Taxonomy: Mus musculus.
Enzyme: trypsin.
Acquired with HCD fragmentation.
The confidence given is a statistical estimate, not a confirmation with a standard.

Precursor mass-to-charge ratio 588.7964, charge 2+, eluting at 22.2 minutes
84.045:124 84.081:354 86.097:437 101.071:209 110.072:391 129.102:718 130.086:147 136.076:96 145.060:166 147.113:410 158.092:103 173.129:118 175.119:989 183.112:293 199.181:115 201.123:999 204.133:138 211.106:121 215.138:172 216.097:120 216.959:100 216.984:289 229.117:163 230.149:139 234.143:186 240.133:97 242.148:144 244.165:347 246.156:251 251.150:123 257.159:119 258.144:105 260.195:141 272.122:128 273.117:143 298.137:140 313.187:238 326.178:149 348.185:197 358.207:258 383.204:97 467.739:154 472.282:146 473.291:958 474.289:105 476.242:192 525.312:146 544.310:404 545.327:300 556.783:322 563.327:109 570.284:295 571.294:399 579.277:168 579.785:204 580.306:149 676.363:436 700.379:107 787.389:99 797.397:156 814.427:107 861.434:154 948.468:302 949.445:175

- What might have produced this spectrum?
  EVSGQSLQNSK - 99%

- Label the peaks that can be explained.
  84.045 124 imm E-H2O
84.081 354 imm K-NH3
86.097 437 imm L/I
101.071 209 imm Q
110.072 391 ?
129.102 718 y_1-H2O+
130.086 147 y_1-NH3+
136.076 96 ?
145.060 166 ?
147.113 410 y_1+
158.092 103 ?
173.129 118 ?
175.119 989 ?
183.112 293 ?
199.181 115 ?
201.123 999 a_2+
204.133 138 ?
211.106 121 b_2-H2O+
215.138 172 ?
216.097 120 ?
216.959 100 ?
216.984 289 ?
229.117 163 b_2+
230.149 139 ?
234.143 186 y_2+
240.133 97 ?
242.148 144 ?
244.165 347 ?
246.156 251 ?
251.150 123 ?
257.159 119 ?
258.144 105 ?
260.195 141 ?
272.122 128 ?
273.117 143 int(SGQ)
298.137 140 b_3-H2O+
313.187 238 ?
326.178 149 ?
348.185 197 y_3+
358.207 258 ?
383.204 97 ?
467.739 154 ?
472.282 146 ?
473.291 958 ?
474.289 105 ?
476.242 192 y_4+
525.312 146 ?
544.310 404 ?
545.327 300 ?
556.783 322 ?
563.327 109 ?
570.284 295 ?
571.294 399 ?
579.277 168 ?
579.785 204 precursor-H2O++
580.306 149 ?
676.363 436 y_6+
700.379 107 ?
787.389 99 y_7-NH3+
797.397 156 ?
814.427 107 ?
861.434 154 y_8+
948.468 302 y_9+
949.445 175 ?

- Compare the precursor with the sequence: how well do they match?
  Theory gives m/z 588.7964; the error is then 0.0 ppm.

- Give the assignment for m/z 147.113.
  At m/z 147.113: y_1+, corresponding to the last residue (K), charge 1+.